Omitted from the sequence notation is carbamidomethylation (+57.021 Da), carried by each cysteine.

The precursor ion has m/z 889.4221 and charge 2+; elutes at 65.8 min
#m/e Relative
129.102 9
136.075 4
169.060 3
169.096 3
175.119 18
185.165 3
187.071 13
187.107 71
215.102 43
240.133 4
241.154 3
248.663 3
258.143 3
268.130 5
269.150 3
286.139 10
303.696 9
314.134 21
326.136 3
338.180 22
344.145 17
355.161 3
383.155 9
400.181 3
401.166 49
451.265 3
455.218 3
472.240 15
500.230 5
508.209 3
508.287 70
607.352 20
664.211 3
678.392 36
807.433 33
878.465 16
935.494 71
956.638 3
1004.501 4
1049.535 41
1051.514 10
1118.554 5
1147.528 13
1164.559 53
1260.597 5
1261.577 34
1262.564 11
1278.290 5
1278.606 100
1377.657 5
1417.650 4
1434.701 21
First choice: DVEGVNN[+0.9840]NGAEAVGLYR (confidence 95%)
Mods: deamidation on N7 | Calculated monoisotopic mass: 1776.8279 Da | Share of listed intensity explained: 88% | From protein: Phosphoenolpyruvate-protein phosphotransferase (ptsI, P45595) | Species: Streptococcus mutans | Order taken from the database: D1-V2
Peaks accounted for: 175.119 is y1 | 338.180 is y2 | 451.265 is y3 | 508.287 is y4 | 607.352 is y5 | 678.392 is y6 | 807.433 is y7 | 878.465 is y8 | 935.494 is y9 | 1049.535 is y10 | 1164.559 is y11 | 1278.606 is y12 | 1377.657 is y13 | 1434.701 is y14 | 215.102 is b2 | 344.145 is b3 | 401.166 is b4 | 500.230 is b5 | 1147.528 is y11-NH3 | 1260.597 is y12-H2O | 1261.577 is y12-NH3 | 326.136 is b3-H2O | 383.155 is b4-H2O | 187.107 is a2 | 472.240 is a5 | 169.060 is int(EG-H2O) | 187.071 is int(EG) | 268.130 is int(VEG-H2O) | 286.139 is int(VEG) | 400.181 is int(EGVN) | 136.075 is imm. Y

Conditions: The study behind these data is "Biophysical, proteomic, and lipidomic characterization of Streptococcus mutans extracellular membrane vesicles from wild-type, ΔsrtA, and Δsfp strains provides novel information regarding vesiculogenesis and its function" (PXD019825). In terms of species, the sample is from Streptococcus mutans serotype C. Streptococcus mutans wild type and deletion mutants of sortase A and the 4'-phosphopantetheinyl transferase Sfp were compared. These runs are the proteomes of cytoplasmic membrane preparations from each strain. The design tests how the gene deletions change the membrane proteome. Sample conditions: material: cytoplasmic membrane; medium: Terleckyj defined medium; genotype: srtA deletion. Cleaved with trypsin. Instrument used: Q Exactive HF.